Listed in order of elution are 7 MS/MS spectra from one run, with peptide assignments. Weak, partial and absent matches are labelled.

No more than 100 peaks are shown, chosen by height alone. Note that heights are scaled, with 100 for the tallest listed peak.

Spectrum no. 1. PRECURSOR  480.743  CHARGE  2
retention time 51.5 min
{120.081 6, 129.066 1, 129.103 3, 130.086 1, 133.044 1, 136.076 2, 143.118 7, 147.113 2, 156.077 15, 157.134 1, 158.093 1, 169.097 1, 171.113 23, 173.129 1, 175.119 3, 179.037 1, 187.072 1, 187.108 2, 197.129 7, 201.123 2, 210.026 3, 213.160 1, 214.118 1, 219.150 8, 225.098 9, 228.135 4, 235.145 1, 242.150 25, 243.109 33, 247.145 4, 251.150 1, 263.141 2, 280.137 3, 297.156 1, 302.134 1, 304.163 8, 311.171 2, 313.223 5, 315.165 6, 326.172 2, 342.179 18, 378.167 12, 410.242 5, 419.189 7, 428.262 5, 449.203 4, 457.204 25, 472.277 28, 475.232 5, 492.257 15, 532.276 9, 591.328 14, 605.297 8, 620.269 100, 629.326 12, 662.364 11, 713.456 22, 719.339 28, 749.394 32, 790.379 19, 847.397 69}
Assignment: LGAVYDVSH
Confidence: confident
Other candidates: n/a
Precursor neutral mass: 959.471 Da
Ions assigned:
* 156.077 = y1 +H
* 243.109 = y2 +S
* 342.179 = y3 +V
* 457.204 = y4 +D
* 620.269 = y5 +Y
* 719.339 = y6 +V
* 790.379 = y7 +A
* 847.397 = y8 +G
* 171.113 = b2 +LG
* 242.150 = b3 +A
* 225.098 = y2-H2O
* 143.118 = a2
* 129.066 = internal GA
* 169.097 = internal VS-H2O
* 187.108 = internal VS
* 228.135 = internal GAV
* 235.145 = internal VY-CO
* 263.141 = internal VY
* 302.134 = internal DVS
* 378.167 = internal VYD
* 449.203 = internal AVYD
* 136.076 = imm Y

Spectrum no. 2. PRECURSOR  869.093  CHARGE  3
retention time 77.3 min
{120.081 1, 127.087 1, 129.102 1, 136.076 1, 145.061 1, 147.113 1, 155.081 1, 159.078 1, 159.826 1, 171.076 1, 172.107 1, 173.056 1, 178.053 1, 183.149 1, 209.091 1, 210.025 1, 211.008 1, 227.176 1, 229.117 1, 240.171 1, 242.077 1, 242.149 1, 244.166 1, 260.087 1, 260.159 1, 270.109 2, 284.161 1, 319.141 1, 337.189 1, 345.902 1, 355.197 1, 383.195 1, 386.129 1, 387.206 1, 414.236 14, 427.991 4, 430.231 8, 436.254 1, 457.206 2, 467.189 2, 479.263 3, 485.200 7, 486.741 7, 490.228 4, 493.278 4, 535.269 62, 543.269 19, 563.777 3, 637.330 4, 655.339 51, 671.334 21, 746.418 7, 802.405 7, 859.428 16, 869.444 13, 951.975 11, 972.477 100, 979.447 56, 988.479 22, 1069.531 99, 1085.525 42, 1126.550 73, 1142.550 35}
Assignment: GSDGSVGP(+15.99)VGPAGPIGSAGPP(+15.99)GFP(+15.99)GAP(+15.99)GPK
Confidence: unlikely
Other candidates: GSDGSVGPVGP(+15.99)AGPIGSAGPP(+15.99)GFP(+15.99)GAP(+15.99)GPK (unlikely); GSDGSVGPVGPAGP(+15.99)IGSAGPP(+15.99)GFP(+15.99)GAP(+15.99)GPK (unlikely)
These differ only in where the modification sits.
Precursor neutral mass: 2604.257 Da
Ions assigned for the first candidate:
* 147.113 = y1 +K
* 244.166 = y2 +P
* 414.236 = y4 +P(+15.99)G
* 655.339 = y7 +P(+15.99)GA
* 802.405 = y8 +F
* 859.428 = y9 +G
* 972.477 = y10 +P(+15.99)
* 486.741 = y10^2+
* 1069.531 = y11 +P
* 535.269 = y11^2+
* 1126.550 = y12 +G
* 563.777 = y12^2+
* 145.061 = b2 +GS
* 260.087 = b3 +D
* 129.102 = y1-H2O
* 284.161 = y3-NH3
* 242.077 = b3-H2O
* 386.129 = b5-H2O
* 485.200 = b6-H2O
* 979.447 = b12-H2O
* 127.087 = internal GP-CO
* 155.081 = internal GP
* 159.078 = internal SA
* 171.076 = internal GP(+15.99)
* 173.056 = internal DG
* 355.197 = internal PIGS
* 436.254 = internal PAGPI
* 493.278 = internal PAGPIG
* 120.081 = imm F

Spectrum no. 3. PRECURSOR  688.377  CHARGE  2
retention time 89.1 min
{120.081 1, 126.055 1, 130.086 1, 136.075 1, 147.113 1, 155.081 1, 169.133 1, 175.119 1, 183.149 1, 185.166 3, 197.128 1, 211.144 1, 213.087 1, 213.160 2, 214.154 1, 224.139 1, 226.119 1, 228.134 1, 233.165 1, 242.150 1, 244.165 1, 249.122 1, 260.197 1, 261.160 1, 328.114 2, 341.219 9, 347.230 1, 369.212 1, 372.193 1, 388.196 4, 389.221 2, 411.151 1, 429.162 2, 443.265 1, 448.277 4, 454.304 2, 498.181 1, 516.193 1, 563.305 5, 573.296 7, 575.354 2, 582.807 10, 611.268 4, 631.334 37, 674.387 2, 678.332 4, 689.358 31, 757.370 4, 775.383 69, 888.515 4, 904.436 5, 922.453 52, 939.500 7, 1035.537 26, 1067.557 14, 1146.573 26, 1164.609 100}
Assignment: LVQLFPN(+0.98)DTSLK
Confidence: confident
Other candidates: n/a
Precursor neutral mass: 1374.739 Da
Ions assigned:
* 147.113 = y1 +K
* 260.197 = y2 +L
* 347.230 = y3 +S
* 448.277 = y4 +T
* 563.305 = y5 +D
* 678.332 = y6 +N(+0.98)
* 775.383 = y7 +P
* 388.196 = y7^2+
* 922.453 = y8 +F
* 1035.537 = y9 +L
* 213.160 = b2 +LV
* 341.219 = b3 +Q
* 454.304 = b4 +L
* 130.086 = y1-NH3
* 757.370 = y7-H2O
* 904.436 = y8-H2O
* 1146.573 = y10-NH3
* 573.296 = y10-H2O^2+
* 185.166 = a2
* 213.087 = internal PN(+0.98)
* 214.154 = internal QL-CO
* 228.134 = internal VQ
* 233.165 = internal LF-CO
* 242.150 = internal QL
* 261.160 = internal LF
* 328.114 = internal PN(+0.98)D
* 389.221 = internal QLF
* 429.162 = internal PN(+0.98)DT
* 516.193 = internal PN(+0.98)DTS
* 120.081 = imm F

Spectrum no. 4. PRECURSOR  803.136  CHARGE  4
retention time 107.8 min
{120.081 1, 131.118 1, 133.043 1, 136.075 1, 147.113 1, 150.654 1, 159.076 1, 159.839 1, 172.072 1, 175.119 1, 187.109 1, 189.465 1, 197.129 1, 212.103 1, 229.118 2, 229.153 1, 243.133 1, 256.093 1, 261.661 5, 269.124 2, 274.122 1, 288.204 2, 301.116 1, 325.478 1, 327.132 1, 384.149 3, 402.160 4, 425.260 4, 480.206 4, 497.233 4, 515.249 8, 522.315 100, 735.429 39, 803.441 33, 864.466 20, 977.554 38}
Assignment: IN(+0.98)GTQIC(+57.02)PNDLVAFHDFSSDLENVPHLR
Confidence: probable
Other candidates: n/a
Precursor neutral mass: 3208.515 Da
Ions assigned:
* 175.119 = y1 +R
* 288.204 = y2 +L
* 425.260 = y3 +H
* 522.315 = y4 +P
* 261.661 = y4^2+
* 735.429 = y6 +NV
* 864.466 = y7 +E
* 977.554 = y8 +L
* 229.118 = b2 +IN(+0.98)
* 515.249 = b5 +GTQ
* 497.233 = b5-H2O
* 159.076 = internal GT
* 197.129 = internal VP
* 212.103 = internal PN
* 243.133 = internal LE
* 274.122 = internal IC(+57.02)
* 327.132 = internal PND
* 402.160 = internal N(+0.98)GTQ
* 120.081 = imm F
* 133.043 = imm C(cam)

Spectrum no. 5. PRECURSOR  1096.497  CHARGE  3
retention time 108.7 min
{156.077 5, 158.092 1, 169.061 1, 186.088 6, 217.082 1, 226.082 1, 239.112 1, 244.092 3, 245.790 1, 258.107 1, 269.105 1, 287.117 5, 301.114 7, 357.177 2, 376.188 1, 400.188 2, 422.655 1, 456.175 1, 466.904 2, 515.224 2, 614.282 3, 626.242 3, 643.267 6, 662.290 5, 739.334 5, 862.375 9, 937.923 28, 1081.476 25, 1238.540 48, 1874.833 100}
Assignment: NADVNELQEIASEPDSTHVYNVAEFDLMH
Confidence: probable
Other candidates: n/a
Precursor neutral mass: 3286.469 Da
Ions assigned:
* 156.077 = y1 +H
* 287.117 = y2 +M
* 515.224 = y4 +DL
* 662.290 = y5 +F
* 862.375 = y7 +AE
* 1238.540 = y10 +YNV
* 1874.833 = y16
* 937.923 = y16^2+
* 1081.476 = y19^2+ +ASE
* 186.088 = b2 +NA
* 301.114 = b3 +D
* 400.188 = b4 +V
* 643.267 = b6 +NE
* 269.105 = y2-H2O
* 169.061 = b2-NH3
* 626.242 = b6-NH3
* 739.334 = b7-NH3
* 158.092 = a2
* 217.082 = internal SE
* 226.082 = internal NE-H2O
* 239.112 = internal TH
* 244.092 = internal NE
* 258.107 = internal QE
* 357.177 = internal NEL
* 376.188 = internal FDL

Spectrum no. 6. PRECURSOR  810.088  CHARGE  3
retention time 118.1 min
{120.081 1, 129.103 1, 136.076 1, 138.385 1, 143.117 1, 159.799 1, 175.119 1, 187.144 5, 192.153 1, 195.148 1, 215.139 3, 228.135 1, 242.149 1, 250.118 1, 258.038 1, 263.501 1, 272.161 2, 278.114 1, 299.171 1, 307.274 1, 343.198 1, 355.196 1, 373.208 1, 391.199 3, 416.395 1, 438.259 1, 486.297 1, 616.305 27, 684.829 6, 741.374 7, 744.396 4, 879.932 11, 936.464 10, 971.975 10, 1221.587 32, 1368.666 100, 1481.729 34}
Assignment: TLTGLALNYIFENSFKPEAGSR
Confidence: probable
Other candidates: n/a
Precursor neutral mass: 2427.242 Da
Ions assigned:
* 175.119 = y1 +R
* 616.305 = y6
* 744.396 = y7 +K
* 1221.587 = y11
* 1368.666 = y12 +F
* 684.829 = y12^2+
* 1481.729 = y13 +I
* 741.374 = y13^2+
* 879.932 = y15^2+ +NY
* 936.464 = y16^2+ +L
* 971.975 = y17^2+ +A
* 215.139 = b2 +TL
* 373.208 = b4 +TG
* 486.297 = b5 +L
* 355.196 = b4-H2O
* 187.144 = a2
* 228.135 = internal LN
* 242.149 = internal GLA
* 250.118 = internal NY-CO
* 272.161 = internal LTG
* 278.114 = internal NY
* 299.171 = internal ALN
* 343.198 = internal TGLA
* 391.199 = internal LNY
* 120.081 = imm F
* 136.076 = imm Y

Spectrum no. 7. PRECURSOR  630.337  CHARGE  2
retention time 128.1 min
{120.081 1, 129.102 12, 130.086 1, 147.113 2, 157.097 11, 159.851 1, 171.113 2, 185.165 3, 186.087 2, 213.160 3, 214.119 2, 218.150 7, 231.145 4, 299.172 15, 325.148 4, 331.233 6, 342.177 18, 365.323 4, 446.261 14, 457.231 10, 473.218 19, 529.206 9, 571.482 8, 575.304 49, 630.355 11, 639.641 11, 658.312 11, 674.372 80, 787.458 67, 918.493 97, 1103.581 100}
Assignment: (+43.01)-LGQMLVEDIAK
Confidence: probable
Other candidates: n/a
Precursor neutral mass: 1258.659 Da
Ions assigned:
* 147.113 = y1 +K
* 218.150 = y2 +A
* 331.233 = y3 +I
* 446.261 = y4 +D
* 575.304 = y5 +E
* 674.372 = y6 +V
* 787.458 = y7 +L
* 918.493 = y8 +M
* 1103.581 = y10 +GQ
* 157.097 = b1 +(+43.01)-L
* 214.119 = b2 +G
* 342.177 = b3 +Q
* 473.218 = b4 +M
* 130.086 = y1-NH3
* 325.148 = b3-NH3
* 129.102 = a1
* 185.165 = internal LV-CO
* 186.087 = internal GQ
* 213.160 = internal LV
* 457.231 = internal LVED

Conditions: Organism(s): Homo sapiens. Decellularized tissue sections; ECM enriched, solubilized in 8 M urea, reduced, alkylated, Lys-C and trypsin digested; label-free nanoUPLC-MS/MS (Orbitrap), Mascot search. The sample: clinical group: ovarian cancer metastasis; extract: ECM enrichment, urea solubilization, trypsin digest. The digestion used trypsin. For these measurements the instrument was Q Exactive.